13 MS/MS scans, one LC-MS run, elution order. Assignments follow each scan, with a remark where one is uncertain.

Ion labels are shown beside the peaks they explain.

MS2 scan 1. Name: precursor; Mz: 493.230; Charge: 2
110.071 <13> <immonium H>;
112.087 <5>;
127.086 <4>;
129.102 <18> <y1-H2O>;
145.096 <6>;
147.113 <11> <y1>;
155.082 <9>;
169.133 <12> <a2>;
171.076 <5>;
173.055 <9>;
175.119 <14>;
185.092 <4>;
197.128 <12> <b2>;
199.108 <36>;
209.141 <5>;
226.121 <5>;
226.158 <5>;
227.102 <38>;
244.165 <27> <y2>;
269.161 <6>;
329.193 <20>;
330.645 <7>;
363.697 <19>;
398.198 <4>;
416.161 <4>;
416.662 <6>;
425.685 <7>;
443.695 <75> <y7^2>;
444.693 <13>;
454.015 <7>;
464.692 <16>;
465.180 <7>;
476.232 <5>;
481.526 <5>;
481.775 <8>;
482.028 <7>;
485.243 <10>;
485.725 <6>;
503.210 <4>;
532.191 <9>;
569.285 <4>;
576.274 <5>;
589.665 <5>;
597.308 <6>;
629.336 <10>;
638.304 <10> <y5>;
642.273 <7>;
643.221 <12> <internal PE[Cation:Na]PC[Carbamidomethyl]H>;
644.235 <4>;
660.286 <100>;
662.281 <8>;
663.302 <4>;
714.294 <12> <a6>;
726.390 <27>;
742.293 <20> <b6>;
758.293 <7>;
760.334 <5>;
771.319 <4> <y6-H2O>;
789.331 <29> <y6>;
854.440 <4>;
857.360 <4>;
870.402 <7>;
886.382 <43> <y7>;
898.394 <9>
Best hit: VPEPC[Carbamidomethyl]HPK + a sodium ion in place of a proton (+21.982 Da) (site open)
Match probability: 0.90
Competing matches: none found

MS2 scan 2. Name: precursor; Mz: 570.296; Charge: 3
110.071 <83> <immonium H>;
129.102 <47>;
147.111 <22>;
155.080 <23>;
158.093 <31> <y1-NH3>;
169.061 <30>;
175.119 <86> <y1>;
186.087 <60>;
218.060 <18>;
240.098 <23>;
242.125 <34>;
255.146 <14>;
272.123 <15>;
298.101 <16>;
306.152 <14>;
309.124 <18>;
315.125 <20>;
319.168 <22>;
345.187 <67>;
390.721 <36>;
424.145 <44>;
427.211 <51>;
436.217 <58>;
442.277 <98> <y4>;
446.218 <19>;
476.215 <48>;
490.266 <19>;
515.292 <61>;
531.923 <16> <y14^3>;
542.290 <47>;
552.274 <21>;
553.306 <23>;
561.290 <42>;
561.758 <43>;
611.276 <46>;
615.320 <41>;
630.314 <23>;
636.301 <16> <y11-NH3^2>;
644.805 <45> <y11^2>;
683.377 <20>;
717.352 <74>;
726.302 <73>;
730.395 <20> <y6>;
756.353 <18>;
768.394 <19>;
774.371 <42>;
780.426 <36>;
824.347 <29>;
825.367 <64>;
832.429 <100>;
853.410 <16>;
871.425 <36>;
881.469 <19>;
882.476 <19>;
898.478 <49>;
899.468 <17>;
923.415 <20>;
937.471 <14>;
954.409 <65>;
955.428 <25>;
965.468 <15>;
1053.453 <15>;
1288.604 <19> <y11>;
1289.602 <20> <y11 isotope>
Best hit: LPAHPC[Carbamidomethyl]ATEC[Carbamidomethyl]KPAVR as its M+2 isotope
Match probability: 0.50
Competing matches: none found

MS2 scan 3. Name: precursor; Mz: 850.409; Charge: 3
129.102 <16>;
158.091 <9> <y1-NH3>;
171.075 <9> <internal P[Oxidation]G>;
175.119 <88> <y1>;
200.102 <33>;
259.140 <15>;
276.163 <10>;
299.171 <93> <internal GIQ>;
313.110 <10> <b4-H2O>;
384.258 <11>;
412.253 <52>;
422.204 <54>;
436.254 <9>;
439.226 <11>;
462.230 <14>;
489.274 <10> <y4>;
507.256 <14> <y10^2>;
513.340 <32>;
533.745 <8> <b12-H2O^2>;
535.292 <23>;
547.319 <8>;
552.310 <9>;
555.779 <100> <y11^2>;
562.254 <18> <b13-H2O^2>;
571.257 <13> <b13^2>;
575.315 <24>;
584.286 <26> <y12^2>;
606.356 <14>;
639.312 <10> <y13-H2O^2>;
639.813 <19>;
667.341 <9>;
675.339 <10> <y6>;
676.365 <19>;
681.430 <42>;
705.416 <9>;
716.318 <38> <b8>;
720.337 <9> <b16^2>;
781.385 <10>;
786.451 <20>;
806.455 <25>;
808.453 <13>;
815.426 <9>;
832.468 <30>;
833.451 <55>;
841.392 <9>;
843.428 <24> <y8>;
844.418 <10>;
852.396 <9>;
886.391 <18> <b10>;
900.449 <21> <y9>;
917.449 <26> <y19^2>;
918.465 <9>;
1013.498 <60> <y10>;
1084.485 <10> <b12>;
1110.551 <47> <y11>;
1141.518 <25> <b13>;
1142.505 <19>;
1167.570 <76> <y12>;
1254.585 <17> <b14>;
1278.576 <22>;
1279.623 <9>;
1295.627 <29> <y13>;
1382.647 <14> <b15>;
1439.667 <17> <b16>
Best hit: GDTGAKGEP[Oxidation]GPTGIQGPP[Oxidation]GPAGEEGKR
Match probability: 0.70
Competing matches: none found

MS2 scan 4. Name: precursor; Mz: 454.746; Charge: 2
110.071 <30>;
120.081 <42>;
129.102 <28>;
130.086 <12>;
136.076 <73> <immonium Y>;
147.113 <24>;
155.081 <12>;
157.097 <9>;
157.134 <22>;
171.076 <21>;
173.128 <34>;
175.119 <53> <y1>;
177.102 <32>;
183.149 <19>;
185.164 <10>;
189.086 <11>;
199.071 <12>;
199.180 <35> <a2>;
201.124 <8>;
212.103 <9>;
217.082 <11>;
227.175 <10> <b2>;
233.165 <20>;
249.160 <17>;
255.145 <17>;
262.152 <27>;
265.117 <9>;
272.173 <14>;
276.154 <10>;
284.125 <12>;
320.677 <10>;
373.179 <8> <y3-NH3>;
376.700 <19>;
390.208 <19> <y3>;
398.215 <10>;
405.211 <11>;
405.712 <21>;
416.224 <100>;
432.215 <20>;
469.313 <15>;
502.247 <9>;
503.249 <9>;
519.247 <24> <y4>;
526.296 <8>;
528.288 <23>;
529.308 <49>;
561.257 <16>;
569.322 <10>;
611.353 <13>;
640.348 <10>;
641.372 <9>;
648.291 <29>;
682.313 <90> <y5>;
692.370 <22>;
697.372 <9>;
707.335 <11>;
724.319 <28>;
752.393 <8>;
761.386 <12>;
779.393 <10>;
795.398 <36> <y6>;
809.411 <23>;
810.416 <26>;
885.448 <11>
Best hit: ILYESQR
Match probability: 0.75
Competing matches: none found

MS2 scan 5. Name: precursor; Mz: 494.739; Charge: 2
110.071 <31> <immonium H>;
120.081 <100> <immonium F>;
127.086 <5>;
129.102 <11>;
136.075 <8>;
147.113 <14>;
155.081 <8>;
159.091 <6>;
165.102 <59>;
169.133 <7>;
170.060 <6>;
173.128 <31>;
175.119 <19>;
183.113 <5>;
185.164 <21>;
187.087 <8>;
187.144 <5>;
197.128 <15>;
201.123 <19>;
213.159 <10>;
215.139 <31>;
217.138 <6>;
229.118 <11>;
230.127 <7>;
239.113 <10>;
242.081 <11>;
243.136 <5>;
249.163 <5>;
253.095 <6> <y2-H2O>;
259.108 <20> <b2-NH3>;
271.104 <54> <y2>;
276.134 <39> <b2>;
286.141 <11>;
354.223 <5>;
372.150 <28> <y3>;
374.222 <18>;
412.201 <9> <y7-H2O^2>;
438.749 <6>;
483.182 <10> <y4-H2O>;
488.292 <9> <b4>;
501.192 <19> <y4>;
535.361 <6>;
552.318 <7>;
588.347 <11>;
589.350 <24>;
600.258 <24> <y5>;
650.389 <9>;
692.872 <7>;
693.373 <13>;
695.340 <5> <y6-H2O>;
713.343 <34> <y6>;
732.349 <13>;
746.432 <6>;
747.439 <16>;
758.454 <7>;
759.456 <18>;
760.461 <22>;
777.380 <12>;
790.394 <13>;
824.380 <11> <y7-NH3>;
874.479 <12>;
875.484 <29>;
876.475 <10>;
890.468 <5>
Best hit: FQLVETHD
Match probability: 0.99
Competing matches: none found

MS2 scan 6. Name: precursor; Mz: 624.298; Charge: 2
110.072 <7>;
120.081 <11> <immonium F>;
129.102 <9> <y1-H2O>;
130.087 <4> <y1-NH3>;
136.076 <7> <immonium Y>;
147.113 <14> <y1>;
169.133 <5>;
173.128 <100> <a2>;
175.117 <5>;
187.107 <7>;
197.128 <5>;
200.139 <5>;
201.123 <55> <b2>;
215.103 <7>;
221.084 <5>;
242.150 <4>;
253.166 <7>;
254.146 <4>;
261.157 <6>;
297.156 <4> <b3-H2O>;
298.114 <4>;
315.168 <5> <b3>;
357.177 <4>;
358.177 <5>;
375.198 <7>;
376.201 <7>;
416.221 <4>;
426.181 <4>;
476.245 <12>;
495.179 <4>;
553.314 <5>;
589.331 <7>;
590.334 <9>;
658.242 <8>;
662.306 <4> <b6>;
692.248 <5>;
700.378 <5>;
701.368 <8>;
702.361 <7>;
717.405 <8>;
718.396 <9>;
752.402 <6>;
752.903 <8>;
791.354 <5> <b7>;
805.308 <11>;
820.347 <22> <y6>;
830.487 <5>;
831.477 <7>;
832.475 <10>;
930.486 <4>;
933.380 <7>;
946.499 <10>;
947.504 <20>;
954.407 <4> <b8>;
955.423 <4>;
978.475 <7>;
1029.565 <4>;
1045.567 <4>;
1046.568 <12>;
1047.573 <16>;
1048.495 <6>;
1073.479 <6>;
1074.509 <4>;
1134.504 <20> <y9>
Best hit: ISNIPDEYFK with a sodium ion in place of a proton (+21.982 Da); the site is not settled
Match probability: 0.90
Competing matches: none found

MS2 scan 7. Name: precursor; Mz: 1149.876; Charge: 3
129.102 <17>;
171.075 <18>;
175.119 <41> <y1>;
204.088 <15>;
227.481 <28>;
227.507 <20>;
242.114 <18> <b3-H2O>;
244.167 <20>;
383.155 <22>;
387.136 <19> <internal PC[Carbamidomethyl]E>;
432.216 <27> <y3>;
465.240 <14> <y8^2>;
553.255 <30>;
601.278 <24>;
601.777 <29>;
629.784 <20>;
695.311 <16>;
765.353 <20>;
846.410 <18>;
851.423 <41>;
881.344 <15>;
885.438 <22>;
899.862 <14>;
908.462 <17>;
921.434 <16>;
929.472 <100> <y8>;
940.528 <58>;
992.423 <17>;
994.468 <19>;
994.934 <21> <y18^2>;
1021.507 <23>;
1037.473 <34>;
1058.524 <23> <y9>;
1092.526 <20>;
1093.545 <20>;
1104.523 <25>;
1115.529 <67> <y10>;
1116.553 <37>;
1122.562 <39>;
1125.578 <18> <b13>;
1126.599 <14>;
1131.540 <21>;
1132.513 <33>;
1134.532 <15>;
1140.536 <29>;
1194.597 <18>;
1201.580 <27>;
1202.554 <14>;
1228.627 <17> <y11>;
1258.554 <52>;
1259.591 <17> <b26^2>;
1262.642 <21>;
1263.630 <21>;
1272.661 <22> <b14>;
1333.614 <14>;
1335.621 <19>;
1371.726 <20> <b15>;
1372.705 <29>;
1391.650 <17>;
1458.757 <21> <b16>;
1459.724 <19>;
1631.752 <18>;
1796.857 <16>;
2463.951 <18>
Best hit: SATVKPGAVGAGEFVSPC[Carbamidomethyl]ESGDN[Deamidated]LGEPSALEEQR as its M+1 isotope
Match probability: 0.60
Competing matches: SATVKPGAVGAGEFVSPC[Carbamidomethyl]ESGDNLGEPSALEEQR as its M+2 isotope [0.30]
The 1 Da shift has two readings: isotope or deamidation.

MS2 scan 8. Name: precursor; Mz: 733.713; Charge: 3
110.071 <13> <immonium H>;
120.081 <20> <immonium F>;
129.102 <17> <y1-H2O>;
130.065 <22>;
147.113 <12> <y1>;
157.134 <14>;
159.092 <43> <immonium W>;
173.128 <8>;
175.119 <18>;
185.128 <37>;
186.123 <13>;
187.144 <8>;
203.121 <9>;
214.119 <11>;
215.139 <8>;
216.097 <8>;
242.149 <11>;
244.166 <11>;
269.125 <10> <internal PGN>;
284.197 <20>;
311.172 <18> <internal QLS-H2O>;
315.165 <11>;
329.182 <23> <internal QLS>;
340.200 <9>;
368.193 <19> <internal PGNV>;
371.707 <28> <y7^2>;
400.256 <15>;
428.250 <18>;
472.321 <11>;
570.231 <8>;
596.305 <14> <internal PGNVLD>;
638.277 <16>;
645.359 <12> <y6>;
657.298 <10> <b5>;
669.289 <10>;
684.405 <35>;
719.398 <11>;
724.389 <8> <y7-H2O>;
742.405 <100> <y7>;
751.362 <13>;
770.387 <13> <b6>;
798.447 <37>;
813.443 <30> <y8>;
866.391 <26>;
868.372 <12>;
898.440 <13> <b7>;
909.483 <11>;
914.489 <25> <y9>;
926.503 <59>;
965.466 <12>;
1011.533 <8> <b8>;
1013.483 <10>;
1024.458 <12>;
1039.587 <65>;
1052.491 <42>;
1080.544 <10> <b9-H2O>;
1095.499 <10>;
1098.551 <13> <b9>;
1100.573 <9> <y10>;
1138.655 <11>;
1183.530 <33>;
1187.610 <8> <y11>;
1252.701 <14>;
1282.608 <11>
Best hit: FKEDHIQLSWTAPGNVLDK as its M+1 isotope
Match probability: 0.99
Competing matches: none found

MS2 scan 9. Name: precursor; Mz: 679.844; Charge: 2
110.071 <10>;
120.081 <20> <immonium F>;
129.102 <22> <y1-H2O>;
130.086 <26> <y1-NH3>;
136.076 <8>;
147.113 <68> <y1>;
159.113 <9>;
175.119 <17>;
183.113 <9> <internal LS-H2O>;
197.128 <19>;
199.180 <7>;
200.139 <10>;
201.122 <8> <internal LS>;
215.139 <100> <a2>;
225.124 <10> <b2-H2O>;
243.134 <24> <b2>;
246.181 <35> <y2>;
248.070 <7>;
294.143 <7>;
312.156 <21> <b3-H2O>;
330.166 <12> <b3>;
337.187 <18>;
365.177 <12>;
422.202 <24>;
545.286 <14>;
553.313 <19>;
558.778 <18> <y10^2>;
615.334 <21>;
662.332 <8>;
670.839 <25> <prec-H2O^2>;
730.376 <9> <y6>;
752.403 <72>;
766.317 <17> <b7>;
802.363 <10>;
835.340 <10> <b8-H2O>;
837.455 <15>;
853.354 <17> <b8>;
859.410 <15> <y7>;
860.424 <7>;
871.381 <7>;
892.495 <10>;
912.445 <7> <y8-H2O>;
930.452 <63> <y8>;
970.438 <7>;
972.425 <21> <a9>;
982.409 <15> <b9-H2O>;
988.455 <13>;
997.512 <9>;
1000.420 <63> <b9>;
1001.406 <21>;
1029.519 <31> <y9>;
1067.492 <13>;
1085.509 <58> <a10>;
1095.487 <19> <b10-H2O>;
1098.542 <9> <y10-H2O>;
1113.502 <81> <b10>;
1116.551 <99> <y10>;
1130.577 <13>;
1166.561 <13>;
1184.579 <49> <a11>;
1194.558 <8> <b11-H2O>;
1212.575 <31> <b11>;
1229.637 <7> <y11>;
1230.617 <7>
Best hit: ELSVAEDSFLVK plus a sodium ion in place of a proton (+21.982 Da), site not determined
Match probability: 0.90
Competing matches: none found

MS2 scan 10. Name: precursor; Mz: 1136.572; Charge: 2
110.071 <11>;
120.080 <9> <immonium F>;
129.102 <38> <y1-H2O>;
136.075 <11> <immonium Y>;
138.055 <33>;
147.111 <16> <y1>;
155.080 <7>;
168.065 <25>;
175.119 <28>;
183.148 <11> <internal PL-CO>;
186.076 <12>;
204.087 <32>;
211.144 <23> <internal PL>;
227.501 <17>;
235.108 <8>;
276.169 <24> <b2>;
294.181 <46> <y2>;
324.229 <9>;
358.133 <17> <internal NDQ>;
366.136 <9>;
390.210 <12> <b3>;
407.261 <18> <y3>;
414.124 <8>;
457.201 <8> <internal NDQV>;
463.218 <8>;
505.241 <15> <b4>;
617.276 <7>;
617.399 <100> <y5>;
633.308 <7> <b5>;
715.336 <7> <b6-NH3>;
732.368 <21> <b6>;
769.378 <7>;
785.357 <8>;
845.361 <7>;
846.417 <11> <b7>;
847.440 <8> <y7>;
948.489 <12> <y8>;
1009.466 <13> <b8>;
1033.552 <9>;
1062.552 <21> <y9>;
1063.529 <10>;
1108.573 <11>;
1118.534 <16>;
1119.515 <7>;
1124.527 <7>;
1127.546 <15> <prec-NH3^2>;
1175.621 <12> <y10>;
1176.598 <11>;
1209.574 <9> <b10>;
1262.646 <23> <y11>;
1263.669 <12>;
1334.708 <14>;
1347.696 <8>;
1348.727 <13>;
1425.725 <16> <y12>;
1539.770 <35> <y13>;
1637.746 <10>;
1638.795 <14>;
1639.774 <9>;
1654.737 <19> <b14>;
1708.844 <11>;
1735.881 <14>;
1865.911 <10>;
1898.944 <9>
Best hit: FKNDQVNYSLNTDDPLIFK as its M+1 isotope
Match probability: 0.99
Competing matches: none found

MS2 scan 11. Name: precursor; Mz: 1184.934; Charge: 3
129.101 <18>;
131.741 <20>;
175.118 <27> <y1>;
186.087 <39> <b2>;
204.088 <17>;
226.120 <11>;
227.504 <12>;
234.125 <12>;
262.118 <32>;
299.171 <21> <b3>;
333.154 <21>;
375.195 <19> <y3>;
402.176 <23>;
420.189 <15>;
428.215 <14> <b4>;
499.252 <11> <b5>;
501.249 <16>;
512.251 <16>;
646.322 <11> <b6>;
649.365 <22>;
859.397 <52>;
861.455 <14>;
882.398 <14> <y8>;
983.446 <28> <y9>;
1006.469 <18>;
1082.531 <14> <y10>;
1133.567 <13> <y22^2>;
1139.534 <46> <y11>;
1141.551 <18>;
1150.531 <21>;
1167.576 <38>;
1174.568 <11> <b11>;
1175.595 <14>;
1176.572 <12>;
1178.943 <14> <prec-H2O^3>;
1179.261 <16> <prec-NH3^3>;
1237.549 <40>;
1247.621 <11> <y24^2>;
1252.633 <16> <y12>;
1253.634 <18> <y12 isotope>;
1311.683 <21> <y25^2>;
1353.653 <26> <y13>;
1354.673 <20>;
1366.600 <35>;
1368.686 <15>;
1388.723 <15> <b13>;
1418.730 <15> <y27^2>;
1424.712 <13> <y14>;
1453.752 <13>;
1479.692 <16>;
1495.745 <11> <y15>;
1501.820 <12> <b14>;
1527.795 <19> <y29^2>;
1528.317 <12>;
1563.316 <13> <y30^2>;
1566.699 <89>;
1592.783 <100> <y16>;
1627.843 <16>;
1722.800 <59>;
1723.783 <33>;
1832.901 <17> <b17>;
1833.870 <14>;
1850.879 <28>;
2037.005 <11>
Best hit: ANLEAFAVDKDITITN[Deamidated]DKPAATIGVTGSFTDAER
Match probability: 0.85
Competing matches: none found

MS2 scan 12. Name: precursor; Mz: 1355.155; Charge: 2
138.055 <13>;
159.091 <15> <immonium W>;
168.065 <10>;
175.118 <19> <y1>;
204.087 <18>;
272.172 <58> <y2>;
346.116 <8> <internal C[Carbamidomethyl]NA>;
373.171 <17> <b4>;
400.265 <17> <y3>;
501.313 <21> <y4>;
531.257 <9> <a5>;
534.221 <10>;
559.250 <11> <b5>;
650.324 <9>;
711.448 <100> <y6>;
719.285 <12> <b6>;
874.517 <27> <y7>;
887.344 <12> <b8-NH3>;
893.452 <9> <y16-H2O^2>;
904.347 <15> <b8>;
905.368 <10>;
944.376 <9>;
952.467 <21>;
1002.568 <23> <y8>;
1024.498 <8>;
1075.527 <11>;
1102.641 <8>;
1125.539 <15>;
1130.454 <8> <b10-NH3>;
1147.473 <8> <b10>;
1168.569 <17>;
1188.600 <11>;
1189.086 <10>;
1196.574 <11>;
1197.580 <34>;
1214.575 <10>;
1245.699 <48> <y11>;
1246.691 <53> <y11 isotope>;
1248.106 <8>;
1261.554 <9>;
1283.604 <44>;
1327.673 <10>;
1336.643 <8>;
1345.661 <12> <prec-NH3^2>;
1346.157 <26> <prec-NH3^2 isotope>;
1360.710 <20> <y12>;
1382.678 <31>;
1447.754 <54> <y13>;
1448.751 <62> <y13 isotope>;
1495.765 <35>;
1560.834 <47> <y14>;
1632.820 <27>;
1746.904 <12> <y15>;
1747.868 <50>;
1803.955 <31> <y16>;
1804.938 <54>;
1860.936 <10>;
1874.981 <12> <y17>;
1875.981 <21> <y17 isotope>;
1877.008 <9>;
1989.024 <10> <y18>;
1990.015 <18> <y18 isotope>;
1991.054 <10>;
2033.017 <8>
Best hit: SGLDWC[Carbamidomethyl]NAGWLSDGSVQYPITKPR as its M+2 isotope
Match probability: 0.95
Competing matches: none found

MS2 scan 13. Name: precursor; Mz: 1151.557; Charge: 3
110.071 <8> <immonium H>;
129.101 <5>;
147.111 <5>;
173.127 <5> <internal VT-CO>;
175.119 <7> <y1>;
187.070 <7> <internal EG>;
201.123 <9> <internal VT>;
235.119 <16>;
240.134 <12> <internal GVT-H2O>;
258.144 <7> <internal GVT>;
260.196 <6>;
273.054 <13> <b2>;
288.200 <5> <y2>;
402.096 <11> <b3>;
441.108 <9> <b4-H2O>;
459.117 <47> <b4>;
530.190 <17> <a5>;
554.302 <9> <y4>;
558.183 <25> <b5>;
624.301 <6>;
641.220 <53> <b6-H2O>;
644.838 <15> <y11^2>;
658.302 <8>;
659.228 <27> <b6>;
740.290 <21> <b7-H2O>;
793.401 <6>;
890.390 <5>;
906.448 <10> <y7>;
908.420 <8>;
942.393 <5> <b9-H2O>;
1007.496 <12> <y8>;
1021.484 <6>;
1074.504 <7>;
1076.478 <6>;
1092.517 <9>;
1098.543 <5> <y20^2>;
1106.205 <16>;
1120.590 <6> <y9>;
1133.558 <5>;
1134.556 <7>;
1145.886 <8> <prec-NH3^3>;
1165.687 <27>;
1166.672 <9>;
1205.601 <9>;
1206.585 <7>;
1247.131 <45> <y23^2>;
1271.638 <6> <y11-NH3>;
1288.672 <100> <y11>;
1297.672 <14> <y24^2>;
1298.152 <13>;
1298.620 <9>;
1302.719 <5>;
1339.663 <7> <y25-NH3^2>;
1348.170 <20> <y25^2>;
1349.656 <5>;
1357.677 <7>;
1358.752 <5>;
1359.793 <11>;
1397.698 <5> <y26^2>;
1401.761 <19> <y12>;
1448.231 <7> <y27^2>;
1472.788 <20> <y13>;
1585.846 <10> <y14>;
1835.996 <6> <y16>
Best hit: C[Pyro-carbamidomethyl]EEGVTVTTPSLSGTDSYLALPALTNTHHELR
Match probability: 0.75
Competing matches: none found

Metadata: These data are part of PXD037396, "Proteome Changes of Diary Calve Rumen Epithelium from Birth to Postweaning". Biological source: Bos taurus. Sample details: strain: Holstein; material: rumen epithelium. Protease for the digest: trypsin. Instrument: Q Exactive HF, HCD.